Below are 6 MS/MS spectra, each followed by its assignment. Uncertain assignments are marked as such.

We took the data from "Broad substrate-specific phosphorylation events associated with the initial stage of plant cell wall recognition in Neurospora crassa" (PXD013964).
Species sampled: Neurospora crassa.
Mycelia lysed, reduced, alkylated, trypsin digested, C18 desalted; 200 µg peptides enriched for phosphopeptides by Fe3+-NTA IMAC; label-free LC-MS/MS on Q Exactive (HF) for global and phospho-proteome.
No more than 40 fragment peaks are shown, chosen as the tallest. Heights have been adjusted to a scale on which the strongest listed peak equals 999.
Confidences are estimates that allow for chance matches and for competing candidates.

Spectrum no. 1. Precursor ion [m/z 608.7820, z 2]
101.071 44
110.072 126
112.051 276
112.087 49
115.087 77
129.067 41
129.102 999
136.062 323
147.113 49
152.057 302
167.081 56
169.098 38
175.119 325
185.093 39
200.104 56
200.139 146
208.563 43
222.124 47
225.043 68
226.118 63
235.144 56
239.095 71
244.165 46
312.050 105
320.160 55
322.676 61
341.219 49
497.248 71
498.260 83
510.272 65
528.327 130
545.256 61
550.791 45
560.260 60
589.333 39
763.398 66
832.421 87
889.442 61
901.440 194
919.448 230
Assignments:
mz,ion
112.087,Imm-R-NH3
175.119,y1
200.139,b2
222.124,b5-H3PO4++
589.333,y5
763.398,y7
832.421,y8-H3PO4
919.448,y9-H3PO4
Suggested sequence: AKSS(+79.97)SSSLVDR, probability 0.70; alternatively AKS(+79.97)SSSSLVDR, probability 0.15; alternatively AKSSS(+79.97)SSLVDR, probability 0.05

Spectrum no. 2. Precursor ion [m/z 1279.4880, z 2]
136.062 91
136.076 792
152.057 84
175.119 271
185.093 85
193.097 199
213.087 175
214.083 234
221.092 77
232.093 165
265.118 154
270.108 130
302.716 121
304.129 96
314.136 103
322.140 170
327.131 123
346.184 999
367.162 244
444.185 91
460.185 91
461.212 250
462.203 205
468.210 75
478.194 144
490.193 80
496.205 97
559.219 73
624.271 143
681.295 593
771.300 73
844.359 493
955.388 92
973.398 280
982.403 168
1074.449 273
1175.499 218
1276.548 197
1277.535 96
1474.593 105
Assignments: nothing assigned
Suggested sequence: unidentified

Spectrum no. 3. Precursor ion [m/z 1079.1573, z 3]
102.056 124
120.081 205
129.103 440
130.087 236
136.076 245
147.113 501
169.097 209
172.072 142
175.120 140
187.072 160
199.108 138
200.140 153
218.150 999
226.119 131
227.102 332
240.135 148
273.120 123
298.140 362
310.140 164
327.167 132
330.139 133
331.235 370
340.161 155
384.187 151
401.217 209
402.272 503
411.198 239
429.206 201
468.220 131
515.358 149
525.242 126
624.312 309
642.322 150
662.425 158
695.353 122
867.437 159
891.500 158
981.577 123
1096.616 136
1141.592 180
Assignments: nothing assigned
Suggested sequence: unidentified

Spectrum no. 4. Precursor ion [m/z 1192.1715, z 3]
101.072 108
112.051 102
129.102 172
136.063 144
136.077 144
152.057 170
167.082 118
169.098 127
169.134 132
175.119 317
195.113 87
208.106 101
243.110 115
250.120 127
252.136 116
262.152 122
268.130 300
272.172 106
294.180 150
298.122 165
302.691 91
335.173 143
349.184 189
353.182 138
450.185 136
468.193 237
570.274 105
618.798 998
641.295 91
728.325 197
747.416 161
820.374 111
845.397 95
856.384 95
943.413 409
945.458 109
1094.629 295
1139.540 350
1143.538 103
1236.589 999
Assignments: nothing assigned
Suggested sequence: no reliable match

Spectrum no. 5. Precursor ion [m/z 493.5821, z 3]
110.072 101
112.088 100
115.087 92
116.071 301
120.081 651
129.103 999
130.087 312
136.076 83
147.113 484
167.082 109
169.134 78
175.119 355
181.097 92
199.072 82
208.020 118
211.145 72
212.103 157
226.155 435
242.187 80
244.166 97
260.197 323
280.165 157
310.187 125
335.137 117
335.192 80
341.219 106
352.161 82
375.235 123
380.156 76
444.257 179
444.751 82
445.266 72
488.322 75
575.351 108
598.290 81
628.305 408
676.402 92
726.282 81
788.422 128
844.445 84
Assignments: nothing assigned
Suggested sequence: none found

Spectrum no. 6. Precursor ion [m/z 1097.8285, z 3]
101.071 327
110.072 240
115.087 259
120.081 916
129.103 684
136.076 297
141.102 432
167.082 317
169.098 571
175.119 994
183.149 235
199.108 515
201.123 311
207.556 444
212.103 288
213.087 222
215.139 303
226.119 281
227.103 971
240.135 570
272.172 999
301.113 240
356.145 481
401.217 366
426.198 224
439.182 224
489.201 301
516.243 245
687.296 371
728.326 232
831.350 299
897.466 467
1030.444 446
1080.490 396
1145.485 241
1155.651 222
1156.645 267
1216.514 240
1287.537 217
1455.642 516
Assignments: nothing assigned
Suggested sequence: no confident match